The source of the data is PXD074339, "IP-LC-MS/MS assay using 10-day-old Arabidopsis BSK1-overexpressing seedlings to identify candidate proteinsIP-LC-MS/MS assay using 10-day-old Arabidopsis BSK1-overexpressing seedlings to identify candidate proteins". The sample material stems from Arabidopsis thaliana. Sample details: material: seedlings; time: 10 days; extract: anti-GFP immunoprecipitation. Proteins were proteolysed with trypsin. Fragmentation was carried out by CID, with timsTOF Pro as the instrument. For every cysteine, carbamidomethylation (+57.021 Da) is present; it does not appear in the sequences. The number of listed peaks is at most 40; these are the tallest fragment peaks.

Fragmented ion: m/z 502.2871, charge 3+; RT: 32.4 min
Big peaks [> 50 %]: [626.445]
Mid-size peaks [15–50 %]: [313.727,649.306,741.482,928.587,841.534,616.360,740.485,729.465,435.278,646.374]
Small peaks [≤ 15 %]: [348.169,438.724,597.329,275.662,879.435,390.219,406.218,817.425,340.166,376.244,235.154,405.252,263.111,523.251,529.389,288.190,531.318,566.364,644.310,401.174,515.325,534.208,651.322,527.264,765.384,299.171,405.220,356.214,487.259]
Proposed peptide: SKFDVSTNPLLKR
Match probability: 90%
Modifications: none
Monoisotopic mass: 1503.8409 Da
Intensity explained: 30%
Bonds covered: 4 of 12
Precursor neutral mass: 1503.839 Da
Order not shown by the fragments: S1-S6, L10-R13
Matched peaks:
529.389,y4
626.445,y5
313.727,y5++
740.485,y6
841.534,y7
765.384,b7
879.435,b8